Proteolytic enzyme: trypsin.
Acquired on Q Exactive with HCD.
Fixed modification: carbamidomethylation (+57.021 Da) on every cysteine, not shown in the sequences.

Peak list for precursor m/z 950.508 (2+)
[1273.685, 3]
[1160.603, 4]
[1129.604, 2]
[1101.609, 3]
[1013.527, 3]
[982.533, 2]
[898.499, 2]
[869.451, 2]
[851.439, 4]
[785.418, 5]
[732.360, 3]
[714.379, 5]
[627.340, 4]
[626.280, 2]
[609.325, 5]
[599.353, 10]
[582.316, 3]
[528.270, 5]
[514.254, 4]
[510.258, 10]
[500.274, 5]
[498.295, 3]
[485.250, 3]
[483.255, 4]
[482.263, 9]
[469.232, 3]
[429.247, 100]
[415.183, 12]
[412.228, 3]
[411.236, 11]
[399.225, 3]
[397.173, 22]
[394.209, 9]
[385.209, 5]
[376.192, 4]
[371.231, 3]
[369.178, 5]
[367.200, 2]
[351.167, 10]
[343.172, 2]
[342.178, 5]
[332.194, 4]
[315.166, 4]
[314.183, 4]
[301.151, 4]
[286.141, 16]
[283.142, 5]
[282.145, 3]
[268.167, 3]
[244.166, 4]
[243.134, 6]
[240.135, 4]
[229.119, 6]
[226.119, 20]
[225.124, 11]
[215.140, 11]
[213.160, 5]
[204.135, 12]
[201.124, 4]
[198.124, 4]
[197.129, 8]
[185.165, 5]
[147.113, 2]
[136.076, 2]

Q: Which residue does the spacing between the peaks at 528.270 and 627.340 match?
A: Gap: 99.070 | Match: valine (V) | Residue mass: 99.068

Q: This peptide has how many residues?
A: It has 18 residues.

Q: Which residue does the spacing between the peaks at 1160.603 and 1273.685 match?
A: Observed 113.082, residue mass 113.084, matched to leucine or isoleucine (L/I).

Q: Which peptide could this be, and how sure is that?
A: ELGDIVLFDIADGIPQGK (near certain)

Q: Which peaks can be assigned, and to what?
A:
147.113 → y1
204.135 → y2
332.194 → y3
429.247 → y4
599.353 → y6
714.379 → y7
785.418 → y8
898.499 → y9
1013.527 → y10
1160.603 → y11
1273.685 → y12
243.134 → b2
415.183 → b4
528.270 → b5
627.340 → b6
314.183 → y3-H2O
315.166 → y3-NH3
411.236 → y4-H2O
225.124 → b2-H2O
282.145 → b3-H2O
397.173 → b4-H2O
510.258 → b5-H2O
609.325 → b6-H2O
215.140 → a2
500.274 → a5
185.165 → internal IV-CO
198.124 → internal PQ-CO
201.124 → internal DI-CO
213.160 → internal IV
226.119 → internal PQ
229.119 → internal DI
268.167 → internal GIP
283.142 → internal PQG
286.141 → internal LGD
385.209 → internal GDIV
399.225 → internal LGDI

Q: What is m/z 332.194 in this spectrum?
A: The ion at m/z 332.194 is y3, corresponding to the last 3 residues (QGK), charge 1+.